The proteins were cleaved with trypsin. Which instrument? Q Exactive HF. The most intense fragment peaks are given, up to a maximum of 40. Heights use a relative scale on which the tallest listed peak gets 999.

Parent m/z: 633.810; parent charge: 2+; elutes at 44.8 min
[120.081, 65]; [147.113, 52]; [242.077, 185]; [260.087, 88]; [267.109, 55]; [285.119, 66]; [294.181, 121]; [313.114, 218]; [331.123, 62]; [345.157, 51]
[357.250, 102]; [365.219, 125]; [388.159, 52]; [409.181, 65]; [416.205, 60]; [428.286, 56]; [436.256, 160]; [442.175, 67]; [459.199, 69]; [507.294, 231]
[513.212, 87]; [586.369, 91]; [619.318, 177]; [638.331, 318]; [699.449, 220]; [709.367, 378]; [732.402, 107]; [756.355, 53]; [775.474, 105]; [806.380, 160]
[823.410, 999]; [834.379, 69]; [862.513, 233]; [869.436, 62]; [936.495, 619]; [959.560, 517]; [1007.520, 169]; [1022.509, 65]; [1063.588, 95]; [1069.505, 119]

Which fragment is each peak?
147.113 (y1 +K), 294.181 (y2 +F), 365.219 (y3 +A), 436.256 (y4 +A), 507.294 (y5 +A), 638.331 (y6 +M), 709.367 (y7 +A), 823.410 (y8 +N), 936.495 (y9 +L), 1007.520 (y10 +A), 260.087 (b3 +N[Deamidated]GS), 331.123 (b4 +A), 806.380 (y8-17), 242.077 (b3-18), 313.114 (b4-18), 345.157 (internal-AMAA), 120.081 (Imm-F)

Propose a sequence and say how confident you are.
N[Deamidated]GSALNAMAAAFK
Est. probability: 98%

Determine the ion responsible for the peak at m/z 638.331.
The ion at m/z 638.331 is y6, corresponding to the last 6 residues (MAAAFK), charge 1+.

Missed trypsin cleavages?
There are none.